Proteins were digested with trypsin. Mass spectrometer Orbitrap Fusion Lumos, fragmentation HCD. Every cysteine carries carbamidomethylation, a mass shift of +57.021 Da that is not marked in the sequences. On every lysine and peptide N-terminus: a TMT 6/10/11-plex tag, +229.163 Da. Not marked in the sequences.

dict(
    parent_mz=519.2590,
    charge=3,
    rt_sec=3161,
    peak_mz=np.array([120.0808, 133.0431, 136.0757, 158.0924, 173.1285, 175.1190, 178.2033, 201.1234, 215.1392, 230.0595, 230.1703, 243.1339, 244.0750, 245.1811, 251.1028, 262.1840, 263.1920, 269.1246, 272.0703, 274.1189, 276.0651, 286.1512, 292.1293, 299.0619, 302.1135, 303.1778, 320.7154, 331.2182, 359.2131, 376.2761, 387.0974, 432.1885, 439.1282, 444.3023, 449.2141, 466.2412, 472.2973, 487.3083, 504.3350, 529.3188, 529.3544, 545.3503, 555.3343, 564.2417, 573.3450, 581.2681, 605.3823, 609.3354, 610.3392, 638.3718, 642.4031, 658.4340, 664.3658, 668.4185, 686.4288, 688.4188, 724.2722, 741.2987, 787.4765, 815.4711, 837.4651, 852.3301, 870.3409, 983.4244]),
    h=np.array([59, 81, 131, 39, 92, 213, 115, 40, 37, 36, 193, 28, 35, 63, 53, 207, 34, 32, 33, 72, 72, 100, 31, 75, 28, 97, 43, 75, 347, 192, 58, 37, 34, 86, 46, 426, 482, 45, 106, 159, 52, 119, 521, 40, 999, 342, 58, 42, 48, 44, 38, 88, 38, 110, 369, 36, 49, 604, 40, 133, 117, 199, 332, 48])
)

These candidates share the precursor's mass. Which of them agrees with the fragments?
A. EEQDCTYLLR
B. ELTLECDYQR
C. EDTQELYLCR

Choice B (ELTLECDYQR). b and y ions matched to peaks: 2 for A, 12 for B and 2 for C.

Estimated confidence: 99%
Matched peaks: 175.1190 (y(1)), 303.1778 (y(2)), 466.2412 (y(3)), 581.2681 (y(4)), 741.2987 (y(5)), 870.3409 (y(6)), 983.4244 (y(7)), 359.2131 (b(1)), 472.2973 (b(2)), 573.3450 (b(3)), 686.4288 (b(4)), 815.4711 (b(5)), 158.0924 (y(1)-NH3), 286.1512 (y(2)-NH3), 449.2141 (y(3)-NH3), 564.2417 (y(4)-NH3), 724.2722 (y(5)-NH3), 852.3301 (y(6)-H2O), 555.3343 (b(3)-H2O), 668.4185 (b(4)-H2O), 331.2182 (a(1)), 444.3023 (a(2)), 545.3503 (a(3)), 658.4340 (a(4)), 787.4765 (a(5)), 215.1392 (internal LT), 243.1339 (internal LE), 276.0651 (internal CD), 292.1293 (internal YQ), 439.1282 (internal CDY), 133.0431 (C(cam) immonium), 136.0757 (Y immonium), 230.1703 (tag ion)